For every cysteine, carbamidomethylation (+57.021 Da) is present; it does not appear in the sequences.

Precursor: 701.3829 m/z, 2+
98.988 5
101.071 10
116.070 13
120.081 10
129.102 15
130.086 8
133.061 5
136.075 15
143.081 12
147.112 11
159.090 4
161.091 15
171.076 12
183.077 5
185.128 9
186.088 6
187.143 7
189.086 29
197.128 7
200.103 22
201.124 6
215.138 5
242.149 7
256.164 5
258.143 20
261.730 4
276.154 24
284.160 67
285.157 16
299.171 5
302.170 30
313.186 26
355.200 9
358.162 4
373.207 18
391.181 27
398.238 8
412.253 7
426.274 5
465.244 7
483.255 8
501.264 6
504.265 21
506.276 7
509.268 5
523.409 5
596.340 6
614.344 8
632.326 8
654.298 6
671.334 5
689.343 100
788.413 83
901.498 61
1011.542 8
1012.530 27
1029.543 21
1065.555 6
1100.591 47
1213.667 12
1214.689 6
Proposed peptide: STIAQLVGQLDEK (confidence 99%)
Formula: C60H104N16O22
Calculated monoisotopic mass: 1400.7511 Da
Bond coverage: 11 of 12
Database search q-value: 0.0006
Precursor neutral mass: 1400.751 Da
Peak annotations:
101.071 immonium Q
129.102 y1-H2O
130.086 y1-NH3
147.112 y1
161.091 a2
171.076 b2-H2O
185.128 int(IA)
186.088 int(GQ)
187.143 int(TI-CO)
189.086 b2
197.128 int(TI-H2O)
200.103 int(AQ)
215.138 int(TI)
242.149 int(QL)
258.143 y2-H2O
276.154 y2
284.160 b3-H2O
299.171 int(GQL)
302.170 b3
313.186 int(IAQ)
355.200 b4-H2O
358.162 int(LDE)
373.207 b4
391.181 y3
398.238 int(QLVG)
412.253 int(AQLV)
483.255 b5-H2O
501.264 b5
504.265 y4
506.276 y9-H2O++
596.340 b6-H2O
614.344 b6
632.326 y5
671.334 y6-H2O
689.343 y6
788.413 y7
901.498 y8
1011.542 y9-H2O
1012.530 y9-NH3
1029.543 y9
1100.591 y10
1213.667 y11

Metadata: The sample: organism: bacterioplankton community (unclassified bacteria); material: seawater, 0.2-3 µm filter fraction (free-living bacteria); setting: coastal North Sea, 1 m depth, spring phytoplankton bloom; time: sampling day 7; time of day: 9 pm (late); fraction: gel slice 20. Cleavage enzyme: trypsin. MS instrument: Q Exactive | fragmentation: HCD.